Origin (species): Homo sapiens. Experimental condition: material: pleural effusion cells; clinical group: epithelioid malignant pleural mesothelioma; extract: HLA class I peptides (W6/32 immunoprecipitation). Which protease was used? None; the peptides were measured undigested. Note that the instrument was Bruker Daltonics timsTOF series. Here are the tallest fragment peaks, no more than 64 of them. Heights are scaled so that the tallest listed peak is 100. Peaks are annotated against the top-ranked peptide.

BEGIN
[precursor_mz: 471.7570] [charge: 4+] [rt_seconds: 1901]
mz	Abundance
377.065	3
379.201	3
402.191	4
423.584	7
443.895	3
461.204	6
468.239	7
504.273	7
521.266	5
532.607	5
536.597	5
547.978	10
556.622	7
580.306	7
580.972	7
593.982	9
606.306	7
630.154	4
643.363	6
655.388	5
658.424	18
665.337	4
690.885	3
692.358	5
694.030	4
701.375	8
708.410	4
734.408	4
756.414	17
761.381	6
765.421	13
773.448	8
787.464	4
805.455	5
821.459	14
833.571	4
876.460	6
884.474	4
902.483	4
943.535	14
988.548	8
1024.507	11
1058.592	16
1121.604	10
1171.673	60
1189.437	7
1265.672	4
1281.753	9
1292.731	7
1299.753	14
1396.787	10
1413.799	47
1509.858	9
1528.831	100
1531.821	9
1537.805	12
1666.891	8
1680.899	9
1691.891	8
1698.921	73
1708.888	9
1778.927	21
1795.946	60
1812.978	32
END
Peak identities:
1528.83,y12
1698.92,y14
1171.67,y9
1795.95,y15-NH3
1413.80,y11
1812.98,y15
658.42,y5
756.41,y6-NH3
1058.59,y8
821.46,y13^2+
1299.75,y10
1396.79,y11-NH3
547.98,y13^3+
1281.75,y10-H2O
1680.90,y14-H2O
773.45,y6
884.47,y7-H2O
902.48,y7
Best match: ANGLDNKLREDLERLK, very high, 99%
Molecular formula: C79H138N26O27; Calculated mass: 1883.0225 Da; Mass error: -12.5 ppm; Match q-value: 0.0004; Protein: Small ribosomal subunit protein uS13 (RPS18, P62269); Measured neutral mass: 1882.999 Da